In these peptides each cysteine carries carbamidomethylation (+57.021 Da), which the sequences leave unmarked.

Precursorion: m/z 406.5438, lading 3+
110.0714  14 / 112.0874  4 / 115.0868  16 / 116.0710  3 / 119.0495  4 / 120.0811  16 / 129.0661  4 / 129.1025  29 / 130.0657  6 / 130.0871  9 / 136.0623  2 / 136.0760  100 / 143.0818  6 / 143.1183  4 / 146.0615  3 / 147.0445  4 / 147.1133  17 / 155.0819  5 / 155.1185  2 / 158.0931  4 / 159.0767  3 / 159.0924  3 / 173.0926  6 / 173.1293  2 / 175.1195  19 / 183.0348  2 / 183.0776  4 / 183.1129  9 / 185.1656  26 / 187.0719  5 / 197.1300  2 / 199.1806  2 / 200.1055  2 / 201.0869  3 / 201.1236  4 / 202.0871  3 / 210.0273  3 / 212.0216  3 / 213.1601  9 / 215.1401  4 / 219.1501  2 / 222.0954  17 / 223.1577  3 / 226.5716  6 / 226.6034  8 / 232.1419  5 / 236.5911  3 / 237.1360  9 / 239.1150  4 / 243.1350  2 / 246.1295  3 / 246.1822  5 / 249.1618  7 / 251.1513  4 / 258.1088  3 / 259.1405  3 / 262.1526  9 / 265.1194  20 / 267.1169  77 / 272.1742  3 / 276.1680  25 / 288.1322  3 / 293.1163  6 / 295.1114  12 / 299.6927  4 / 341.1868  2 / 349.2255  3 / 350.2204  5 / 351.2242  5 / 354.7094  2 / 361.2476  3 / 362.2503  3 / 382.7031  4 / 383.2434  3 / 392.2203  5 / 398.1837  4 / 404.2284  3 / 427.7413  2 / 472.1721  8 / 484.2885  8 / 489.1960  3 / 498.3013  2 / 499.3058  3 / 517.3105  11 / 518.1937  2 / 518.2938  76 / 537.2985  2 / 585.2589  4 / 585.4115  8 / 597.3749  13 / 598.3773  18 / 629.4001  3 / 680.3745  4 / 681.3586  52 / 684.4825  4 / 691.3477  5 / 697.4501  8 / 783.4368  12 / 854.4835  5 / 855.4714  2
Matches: {"YEAAGELTHVK": 0.99}
Theoretical neutral mass: 1216.6088 Da | Error: +0.6 ppm | Order taken from the database: Y1-E2, G5-E6
Ion assignments: 136.0760 imm(Y), 129.1025 y1-H2O, 265.1194 a2, 147.1133 y1, 110.0714 imm(H), 597.3749 y5, 783.4368 y7, 130.0871 y1-NH3, 484.2885 y4, 293.1163 b2, 392.2203 y7 2+, 854.4835 y8, 246.1822 y2, 383.2434 y3, 258.1088 internal-AGE, 427.7413 y8 2+, 200.1055 internal-AAG, 354.7094 y6-H2O 2+

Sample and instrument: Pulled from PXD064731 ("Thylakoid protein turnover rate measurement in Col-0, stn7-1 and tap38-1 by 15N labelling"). The sample material stems from Arabidopsis thaliana. The study asks how state transitions affect thylakoid protein turnover in Arabidopsis. In vivo 15N labelling was used to measure turnover rates in wild type Col-0 and in stn7-1 and tap38-1 knockout mutants, which are locked in State I and State II respectively. Only two wild-type runs, at labelling time points T0 and T1, are present here. Recorded for this sample: strain: Col-0; genotype: wild type; treatment: 15N metabolic labelling. Proteolytic enzyme: trypsin. The measurements used Orbitrap Exploris 240 as the mass spectrometer and HCD for fragmentation.